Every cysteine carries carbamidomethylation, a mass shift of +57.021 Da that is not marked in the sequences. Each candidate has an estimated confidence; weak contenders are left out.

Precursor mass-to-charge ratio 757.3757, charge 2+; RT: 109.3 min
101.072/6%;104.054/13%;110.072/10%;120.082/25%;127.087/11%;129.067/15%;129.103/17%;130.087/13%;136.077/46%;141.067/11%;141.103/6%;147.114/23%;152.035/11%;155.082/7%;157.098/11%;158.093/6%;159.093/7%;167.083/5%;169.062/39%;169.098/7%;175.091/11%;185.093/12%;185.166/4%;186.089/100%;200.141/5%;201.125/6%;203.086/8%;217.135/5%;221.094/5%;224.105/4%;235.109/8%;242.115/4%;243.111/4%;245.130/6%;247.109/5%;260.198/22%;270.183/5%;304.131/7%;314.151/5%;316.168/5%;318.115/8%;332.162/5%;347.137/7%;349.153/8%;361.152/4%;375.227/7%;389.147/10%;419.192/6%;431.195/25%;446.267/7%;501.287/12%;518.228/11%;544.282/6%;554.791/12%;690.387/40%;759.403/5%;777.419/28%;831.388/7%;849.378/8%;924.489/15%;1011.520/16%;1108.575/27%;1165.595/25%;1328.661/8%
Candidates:
1. GQYGPSFSPFADIK	99%
Molecular formula: C71H100N16O21; Share of listed intensity explained: 76%; Cleavages seen: 11 of 13; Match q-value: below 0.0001; Measured neutral mass: 1512.737 Da; Order not fixed by the main ion series: G1-Q2, P9-F10
Interpreted peaks:
101.072,Imm-Q
120.082,Imm-F
127.087,GP-CO internal
129.103,y_1-H2O
130.087,y_1-NH3
136.077,Imm-Y
147.114,y_1
155.082,GP internal
157.098,PS-CO internal
158.093,a_2
167.083,PS-H2O internal
169.062,b_2-NH3
185.093,PS internal
186.089,b_2
217.135,PF-CO internal
221.094,YG internal
224.105,GPS-H2O internal
235.109,SF internal
242.115,GPS internal
245.130,PF internal
260.198,y_2
314.151,PSF-H2O internal
316.168,PFA internal
332.162,PSF internal
349.153,b_3
375.227,y_3
389.147,b_4-NH3
431.195,PFAD internal
446.267,y_4
544.282,PFADI internal
554.791,y_10^2
690.387,y_6
759.403,y_7-H2O
777.419,y_7
924.489,y_8
1011.520,y_9
1108.575,y_10
1165.595,y_11
1328.661,y_12

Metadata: The sample under study is from Candida albicans. The sample: material: isolated mitochondria; extract: FASP trypsin digest. Proteins were digested with trypsin. Setup: LTQ Orbitrap Elite, HCD.